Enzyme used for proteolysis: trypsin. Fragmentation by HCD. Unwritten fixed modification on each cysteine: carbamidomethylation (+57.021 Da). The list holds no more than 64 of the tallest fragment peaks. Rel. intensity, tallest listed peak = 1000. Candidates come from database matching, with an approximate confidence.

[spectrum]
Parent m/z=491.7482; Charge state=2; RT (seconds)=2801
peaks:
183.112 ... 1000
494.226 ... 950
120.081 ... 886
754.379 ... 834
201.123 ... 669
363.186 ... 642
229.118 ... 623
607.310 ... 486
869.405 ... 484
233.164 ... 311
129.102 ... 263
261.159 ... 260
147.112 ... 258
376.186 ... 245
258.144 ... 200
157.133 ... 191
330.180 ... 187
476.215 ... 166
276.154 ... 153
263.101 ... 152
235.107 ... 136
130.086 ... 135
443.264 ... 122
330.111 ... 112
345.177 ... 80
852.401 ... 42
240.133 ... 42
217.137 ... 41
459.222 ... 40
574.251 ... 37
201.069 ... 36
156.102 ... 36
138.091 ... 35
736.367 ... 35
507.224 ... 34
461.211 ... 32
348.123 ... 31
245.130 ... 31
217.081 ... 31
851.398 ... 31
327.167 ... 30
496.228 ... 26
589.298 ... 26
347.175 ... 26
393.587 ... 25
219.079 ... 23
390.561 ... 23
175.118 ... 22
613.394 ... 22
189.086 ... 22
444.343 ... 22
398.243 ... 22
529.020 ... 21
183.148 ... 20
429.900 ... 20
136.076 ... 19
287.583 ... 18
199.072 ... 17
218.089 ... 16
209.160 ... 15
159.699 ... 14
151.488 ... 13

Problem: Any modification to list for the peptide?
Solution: No, none to report.

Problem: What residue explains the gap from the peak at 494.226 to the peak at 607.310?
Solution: That is a gap of 113.084, so it matches leucine or isoleucine (L/I) (residue mass 113.084).

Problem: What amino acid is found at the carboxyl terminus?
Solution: Lysine (K).

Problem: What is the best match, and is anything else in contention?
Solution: LDFLMSEK
Probability: 99%

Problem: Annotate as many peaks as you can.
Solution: {"120.081": "F immonium", "129.102": "y(1)-H2O", "130.086": "y(1)-NH3", "147.112": "y(1)", "189.086": "int SE-CO", "199.072": "int SE-H2O", "201.069": "int MS-H2O", "201.123": "a(2)", "217.081": "int SE", "217.137": "int LM-CO", "219.079": "int MS", "229.118": "b(2)", "233.164": "int FL-CO", "235.107": "int DF-CO", "245.130": "int LM", "258.144": "y(2)-H2O", "261.159": "int FL", "263.101": "int DF", "276.154": "y(2)", "330.111": "int MSE-H2O", "345.177": "y(3)-H2O", "348.123": "int MSE", "363.186": "y(3)", "376.186": "b(3)", "476.215": "y(4)-H2O", "494.226": "y(4)", "507.224": "int DFLM", "589.298": "y(5)-H2O", "607.310": "y(5)", "736.367": "y(6)-H2O", "754.379": "y(6)", "851.398": "y(7)-H2O", "869.405": "y(7)"}

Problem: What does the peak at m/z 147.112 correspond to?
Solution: Ion: y(1). m/z: 147.112. Corresponds to the last residue (K), charge 1+.

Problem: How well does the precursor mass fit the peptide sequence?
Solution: Referenced to the computed m/z of 491.7493, the error is -2.3 ppm.

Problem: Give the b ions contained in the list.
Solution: b2 and b3.